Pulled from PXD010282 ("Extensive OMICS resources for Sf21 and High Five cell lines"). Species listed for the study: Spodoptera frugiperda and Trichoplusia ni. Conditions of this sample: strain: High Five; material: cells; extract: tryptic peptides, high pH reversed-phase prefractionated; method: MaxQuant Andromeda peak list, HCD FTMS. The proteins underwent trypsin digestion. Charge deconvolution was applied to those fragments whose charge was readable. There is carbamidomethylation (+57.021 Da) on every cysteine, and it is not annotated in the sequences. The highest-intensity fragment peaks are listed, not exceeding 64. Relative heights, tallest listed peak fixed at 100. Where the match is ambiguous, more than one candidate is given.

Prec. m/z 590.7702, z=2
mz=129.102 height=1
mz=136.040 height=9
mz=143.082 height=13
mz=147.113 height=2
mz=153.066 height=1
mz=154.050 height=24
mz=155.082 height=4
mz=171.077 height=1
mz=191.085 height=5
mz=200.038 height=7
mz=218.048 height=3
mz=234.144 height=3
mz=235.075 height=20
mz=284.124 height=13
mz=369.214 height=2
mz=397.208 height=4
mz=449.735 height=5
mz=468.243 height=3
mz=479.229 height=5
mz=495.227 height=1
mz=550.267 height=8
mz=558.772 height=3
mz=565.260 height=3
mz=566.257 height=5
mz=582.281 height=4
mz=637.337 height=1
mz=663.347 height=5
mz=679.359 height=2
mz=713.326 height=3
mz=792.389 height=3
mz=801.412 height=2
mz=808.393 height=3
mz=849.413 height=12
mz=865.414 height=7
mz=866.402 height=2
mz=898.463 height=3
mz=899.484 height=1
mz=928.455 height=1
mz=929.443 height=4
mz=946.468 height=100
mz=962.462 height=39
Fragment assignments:
ion	m/z
y(1)+	147.113
y(2)+	234.144
y(4)+	479.229
y(5)+	550.267
y(6)+	663.347
y(7)+	792.389
y(8)+	849.413
y(9)+	946.468
b(2)+	235.075
y(1)-H2O+	129.102
y(9)-H2O+	928.455
y(9)-NH3+	929.443
b(2)-CH4SO+	171.077
parent-CH4SO++	558.772
PG internal	155.082
PGE internal	284.124
PGEI internal	397.208
PGEIA internal	468.243
Peptide: SM[Oxidation]PGEIANMSK
Estimated confidence: high, 99%
Mods: oxidation on M2 | Intensity explained: 57% | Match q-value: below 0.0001 | Protein match: Leucine-rich repeat-containing protein 47-like (LOC113495731, A0A7E5VQ37) | Observed mass: 1179.526 Da